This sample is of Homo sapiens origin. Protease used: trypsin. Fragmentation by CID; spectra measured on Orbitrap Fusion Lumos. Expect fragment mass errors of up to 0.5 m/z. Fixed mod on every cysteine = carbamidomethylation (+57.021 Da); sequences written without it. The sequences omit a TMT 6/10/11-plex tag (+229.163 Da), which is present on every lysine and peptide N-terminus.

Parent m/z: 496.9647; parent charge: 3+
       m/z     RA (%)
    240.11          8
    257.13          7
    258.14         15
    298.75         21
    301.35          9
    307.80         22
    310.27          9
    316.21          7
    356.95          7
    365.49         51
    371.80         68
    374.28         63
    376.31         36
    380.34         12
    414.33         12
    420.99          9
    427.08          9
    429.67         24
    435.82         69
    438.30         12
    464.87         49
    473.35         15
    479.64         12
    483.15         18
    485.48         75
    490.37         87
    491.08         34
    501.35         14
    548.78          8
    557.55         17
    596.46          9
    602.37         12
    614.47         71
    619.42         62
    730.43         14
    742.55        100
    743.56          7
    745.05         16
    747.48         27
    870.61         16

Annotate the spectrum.
- 376.31: y1
- 490.37: y2
- 619.42: y3
- 310.27: y3²⁺
- 747.48: y4
- 374.28: y4²⁺
- 438.30: y5²⁺
- 414.33: b2
- 501.35: b3
- 614.47: b4
- 307.80: b4²⁺
- 742.55: b5
- 371.80: b5²⁺
- 870.61: b6
- 435.82: b6²⁺
- 557.55: b8²⁺
- 602.37: y3-NH3
- 730.43: y4-NH3
- 596.46: b4-H2O
- 298.75: b4-H2O²⁺
- 473.35: a3 or y2-NH3
- 491.08: precursor-H2O³⁺
- 743.56: b5+i

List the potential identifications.
LASLQQENK 0.99

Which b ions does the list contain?
b2, b3, b4, b5, b6 and b8.

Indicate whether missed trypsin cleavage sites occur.
No.